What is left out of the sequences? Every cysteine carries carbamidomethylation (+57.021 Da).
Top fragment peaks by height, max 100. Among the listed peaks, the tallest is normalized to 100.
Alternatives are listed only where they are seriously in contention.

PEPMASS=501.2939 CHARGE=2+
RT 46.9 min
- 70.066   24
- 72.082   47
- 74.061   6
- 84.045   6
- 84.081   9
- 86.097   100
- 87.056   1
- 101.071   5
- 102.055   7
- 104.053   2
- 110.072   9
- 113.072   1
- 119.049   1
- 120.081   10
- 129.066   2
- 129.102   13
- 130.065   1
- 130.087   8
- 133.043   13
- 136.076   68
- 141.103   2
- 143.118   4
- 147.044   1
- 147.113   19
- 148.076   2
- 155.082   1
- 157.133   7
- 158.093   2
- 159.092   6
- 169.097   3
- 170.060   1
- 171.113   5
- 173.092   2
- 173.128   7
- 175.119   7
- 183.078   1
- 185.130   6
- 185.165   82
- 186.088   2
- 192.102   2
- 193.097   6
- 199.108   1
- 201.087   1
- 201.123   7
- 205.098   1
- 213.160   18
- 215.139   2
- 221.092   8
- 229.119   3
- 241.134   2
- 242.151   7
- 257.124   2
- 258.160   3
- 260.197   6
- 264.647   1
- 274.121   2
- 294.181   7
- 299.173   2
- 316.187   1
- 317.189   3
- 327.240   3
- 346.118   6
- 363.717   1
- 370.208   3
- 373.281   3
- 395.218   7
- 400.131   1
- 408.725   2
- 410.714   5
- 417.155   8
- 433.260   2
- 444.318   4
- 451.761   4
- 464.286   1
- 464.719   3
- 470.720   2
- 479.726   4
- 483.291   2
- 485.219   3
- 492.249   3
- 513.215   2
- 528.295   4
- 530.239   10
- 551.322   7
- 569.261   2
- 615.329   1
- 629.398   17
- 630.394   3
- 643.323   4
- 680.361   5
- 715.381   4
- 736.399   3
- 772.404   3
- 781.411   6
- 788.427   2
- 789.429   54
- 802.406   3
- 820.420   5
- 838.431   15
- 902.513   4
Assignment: VICGQALIK (0.99)
PTMs: only the fixed ones
Chemical formula: C44H80N12O12S
Calculated monoisotopic mass: 1000.5739 Da
Precursor error: -0.7 ppm
Share of listed intensity explained: 57%
Order taken from the database: G4-Q5
What each peak is: imm L/I at 86.097, a2+ at 185.165, y7+ at 789.429, imm V at 72.082, y1+ at 147.113, b2+ at 213.160, y6+ at 629.398, imm C(cam) at 133.043, y1-H2O+ at 129.102, imm K-NH3 at 84.081, int CGQA at 417.155, y1-NH3+ at 130.087, y7++ at 395.218, int AL-CO at 157.133, imm Q-NH3 at 84.045, int CGQ at 346.118, int AL at 185.130, y2+ at 260.197, imm Q at 101.071, y8+ at 902.513, y8++ at 451.761, y4+ at 444.318, y7-NH3+ at 772.404, int GQAL at 370.208, y3+ at 373.281, int GQ at 186.088, int IC at 274.121, int GQA at 257.124, int GQ-CO at 158.093

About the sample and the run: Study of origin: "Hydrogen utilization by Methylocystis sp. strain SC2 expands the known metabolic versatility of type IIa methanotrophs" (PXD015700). This sample is of Methylocystis hydrogenophila origin. Conditions of this sample: strain: SC2; material: cells. Digestion of the proteins employed trypsin. These spectra were measured on Q Exactive.